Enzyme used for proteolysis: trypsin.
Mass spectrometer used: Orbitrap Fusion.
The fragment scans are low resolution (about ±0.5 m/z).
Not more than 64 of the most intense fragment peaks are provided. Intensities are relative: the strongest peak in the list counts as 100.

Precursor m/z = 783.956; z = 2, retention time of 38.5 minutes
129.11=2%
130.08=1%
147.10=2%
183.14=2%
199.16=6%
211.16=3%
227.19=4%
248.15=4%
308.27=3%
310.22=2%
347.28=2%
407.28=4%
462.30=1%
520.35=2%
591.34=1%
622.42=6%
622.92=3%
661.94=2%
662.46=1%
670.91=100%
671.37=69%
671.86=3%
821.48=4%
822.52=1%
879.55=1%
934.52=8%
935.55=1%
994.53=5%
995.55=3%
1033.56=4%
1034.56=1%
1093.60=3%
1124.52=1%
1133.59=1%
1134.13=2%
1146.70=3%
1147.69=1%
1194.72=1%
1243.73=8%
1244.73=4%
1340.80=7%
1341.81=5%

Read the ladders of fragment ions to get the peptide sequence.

The 2+ precursor ion, m/z 783.956, has neutral mass 1565.897 Da.

The y-ion series, read from the C-terminus, with a start of 19.018 (water plus a proton):
y1 147.10: +128.08 = K/Q
y2 248.15: +101.05 = T
y3 347.28: +99.13 = V
y4 462.30: +115.02 = D
y5 591.34: +129.04 = E
y7 821.48: +230.14 = perhaps D + D, or E + T, or M + V (order unknown)
y8 934.52: +113.04 = L/I
y9 1033.56: +99.04 = V
y10 1146.70: +113.14 = L/I
y11 1243.73: +97.03 = P
y12 1340.80: +97.07 = P
Going from the last y ion to the whole peptide (MH+): 226.10 = perhaps E + P, or L/I + L/I (order unknown)

These singly charged ions give only part of the sequence: [gap 226.10]PPLVL[gap 230.14]EDVT(K/Q). L is written for L/I.

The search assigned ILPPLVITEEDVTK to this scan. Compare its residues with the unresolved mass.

Gap 226.10 -> IL (226.168)
Gap 230.14 -> TE (230.090)
Calculated mass 1565.892 Da; observed 1565.897 Da.

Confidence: 0.99
Peaks accounted for: {"y1-H2O": 129.11, "y1": 147.10, "a2": 199.16, "b2": 227.19, "y2": 248.15, "y3": 347.28, "y4": 462.30, "y5": 591.34, "y11^2": 622.42, "y12-H2O^2": 661.94, "y12^2": 670.91, "y7": 821.48, "y7+i": 822.52, "y8": 934.52, "y8+i": 935.55, "y9": 1033.56, "y9+i": 1034.56, "y10": 1146.70, "y10+i": 1147.69, "y11": 1243.73, "y11+i": 1244.73, "y12": 1340.80, "y12+i": 1341.81}